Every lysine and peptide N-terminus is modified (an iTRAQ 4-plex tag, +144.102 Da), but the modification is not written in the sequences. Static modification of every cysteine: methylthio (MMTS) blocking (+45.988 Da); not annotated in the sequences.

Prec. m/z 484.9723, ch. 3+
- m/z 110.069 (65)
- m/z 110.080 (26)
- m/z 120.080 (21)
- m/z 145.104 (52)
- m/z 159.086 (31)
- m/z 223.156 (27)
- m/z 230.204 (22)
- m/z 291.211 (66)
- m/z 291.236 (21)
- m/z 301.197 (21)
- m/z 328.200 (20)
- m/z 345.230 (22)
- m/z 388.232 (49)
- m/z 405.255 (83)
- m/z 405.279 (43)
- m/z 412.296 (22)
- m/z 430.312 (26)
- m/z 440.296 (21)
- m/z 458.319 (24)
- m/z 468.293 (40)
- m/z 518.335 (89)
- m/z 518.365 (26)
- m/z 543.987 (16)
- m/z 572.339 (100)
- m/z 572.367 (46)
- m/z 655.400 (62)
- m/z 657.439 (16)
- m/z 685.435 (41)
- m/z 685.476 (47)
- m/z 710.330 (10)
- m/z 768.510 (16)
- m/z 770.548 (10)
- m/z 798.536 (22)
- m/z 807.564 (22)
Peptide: LSLNLIHLNK
Certainty: 99%
PTMs: only the fixed ones; Formula: C61[13C]6H117N17[15N]2O16; Precursor error: -8.0 ppm; Share of listed intensity explained: 51%; Neutral mass: 1451.895 Da; Residues the ladder does not order: L1-S2, L3-L5
Annotation:
| m/z | ion |
|---|---|
| 291.21 | y1 |
| 405.26 | y2 |
| 518.34 | y3 |
| 655.40 | y4 |
| 328.20 | y4 2+ |
| 345.23 | b2 |
| 685.44 | b5 |
| 798.54 | b6 |
| 468.29 | b7 2+ |
| 388.23 | y2-NH3 |
| 440.30 | b3-H2O |
| 430.31 | a3 |
| 657.44 | a5 |
| 110.07 | imm. H |

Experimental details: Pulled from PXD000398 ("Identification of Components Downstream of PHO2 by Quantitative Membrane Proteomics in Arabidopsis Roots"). Sample: Arabidopsis thaliana. The study searched for proteins downstream of the ubiquitin-conjugating enzyme PHO2 in Arabidopsis roots. It used iTRAQ-labelled quantitative membrane proteomics, comparing wild type and the pho2 mutant under two phosphate growth conditions, with SCX-fractionated replicate sets. Cleaved with trypsin. The data come from TripleTOF 5600.